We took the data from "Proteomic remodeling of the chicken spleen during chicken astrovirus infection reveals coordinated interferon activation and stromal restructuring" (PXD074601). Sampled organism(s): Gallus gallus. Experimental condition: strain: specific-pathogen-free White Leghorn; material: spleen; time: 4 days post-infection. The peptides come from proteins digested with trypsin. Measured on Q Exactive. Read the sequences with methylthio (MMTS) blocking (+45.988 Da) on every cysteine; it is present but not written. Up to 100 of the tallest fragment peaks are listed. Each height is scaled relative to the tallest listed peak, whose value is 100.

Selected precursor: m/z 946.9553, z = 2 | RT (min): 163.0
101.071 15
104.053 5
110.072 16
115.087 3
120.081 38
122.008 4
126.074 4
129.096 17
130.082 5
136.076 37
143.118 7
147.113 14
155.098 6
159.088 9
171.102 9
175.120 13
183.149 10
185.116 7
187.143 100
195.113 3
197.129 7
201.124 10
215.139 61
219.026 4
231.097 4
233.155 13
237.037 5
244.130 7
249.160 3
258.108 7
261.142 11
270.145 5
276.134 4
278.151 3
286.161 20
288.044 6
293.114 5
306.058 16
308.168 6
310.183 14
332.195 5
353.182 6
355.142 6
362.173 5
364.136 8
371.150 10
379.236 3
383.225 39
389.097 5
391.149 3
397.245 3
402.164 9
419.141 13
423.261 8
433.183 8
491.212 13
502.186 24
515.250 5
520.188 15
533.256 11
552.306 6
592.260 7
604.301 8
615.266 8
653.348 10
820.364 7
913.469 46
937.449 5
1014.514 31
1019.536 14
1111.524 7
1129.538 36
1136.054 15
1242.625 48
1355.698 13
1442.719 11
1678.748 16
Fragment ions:
ion	m/z
y1 +K	147.11
y3 +IY	423.26
y4 +E	552.31
y5 +T	653.35
y7 +PY	913.47
y8 +T	1014.51
y9 +D	1129.54
y10 +L	1242.63
y11 +I	1355.70
y12 +S	1442.72
y14 +CS	1678.75
b2 +TI	215.14
b3 +C	364.14
y9-H2O	1111.52
b2-H2O	197.13
b5-H2O	520.19
a2	187.14
internal SI	201.12
internal CS-H2O	219.03
internal TE	231.10
internal CS	237.04
internal TPY	362.17
internal PYTE	491.21
internal PYTEI	604.30
immonium Y	136.08
Best hit: TICSSILDTPYTEIYK - firm, 99%
PTMs: only the fixed ones | Elemental formula: C84H133N17O28S2 | Monoisotopic mass: 1891.8947 Da | Error: +0.7 ppm | Bonds covered: 12 of 15 | Source protein: Phospholipase A2 (B8QN52) | Residues: 81-96 | Observed mass: 1891.896 Da | Residues the ladder does not order: T1-I2, P10-Y11, I14-Y15